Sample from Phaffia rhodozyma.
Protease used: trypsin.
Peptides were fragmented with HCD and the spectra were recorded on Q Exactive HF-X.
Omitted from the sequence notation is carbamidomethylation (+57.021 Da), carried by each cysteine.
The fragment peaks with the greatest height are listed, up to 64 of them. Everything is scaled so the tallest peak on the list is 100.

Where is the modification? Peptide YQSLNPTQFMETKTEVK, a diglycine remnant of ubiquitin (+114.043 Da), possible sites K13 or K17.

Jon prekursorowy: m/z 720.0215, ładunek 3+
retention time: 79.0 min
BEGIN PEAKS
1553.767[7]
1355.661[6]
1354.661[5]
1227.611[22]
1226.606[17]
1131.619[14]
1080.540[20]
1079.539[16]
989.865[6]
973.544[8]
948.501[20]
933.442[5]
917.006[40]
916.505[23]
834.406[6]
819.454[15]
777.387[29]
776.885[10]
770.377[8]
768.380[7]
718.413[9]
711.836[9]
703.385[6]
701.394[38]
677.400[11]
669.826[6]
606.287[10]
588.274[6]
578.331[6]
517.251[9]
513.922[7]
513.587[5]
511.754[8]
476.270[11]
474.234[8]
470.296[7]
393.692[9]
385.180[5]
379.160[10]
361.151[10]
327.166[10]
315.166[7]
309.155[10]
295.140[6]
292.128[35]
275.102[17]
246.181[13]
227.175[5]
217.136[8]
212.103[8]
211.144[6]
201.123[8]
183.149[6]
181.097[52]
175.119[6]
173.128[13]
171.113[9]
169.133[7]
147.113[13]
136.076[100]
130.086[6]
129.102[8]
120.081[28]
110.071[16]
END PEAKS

K13 fits y1 at 147.113, y2 at 246.181 and y4 at 476.270; the alternative, K17, fails to. Localized to K13: YQSLNPTQFMETK(gg)TEVK.

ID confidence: 99%
Fragment assignments:
147.113	y1
246.181	y2
476.270	y4
718.413	y5
819.454	y6
948.501	y7
1079.539	y8
1226.606	y9
1354.661	y10
776.885	y12²⁺
292.128	b2
379.160	b3
606.287	b5
129.102	y1-H2O
130.086	y1-NH3
768.380	y12-NH3²⁺
275.102	b2-NH3
361.151	b3-H2O
474.234	b4-H2O
588.274	b5-H2O
173.128	int(SL-CO)
201.123	int(SL)
212.103	int(NP)
309.155	int(PTQ-H2O)
315.166	int(SLN)
327.166	int(PTQ)
120.081	F immonium
136.076	Y immonium
1080.540	y8 isotope
1227.611	y9 isotope
1355.661	y10 isotope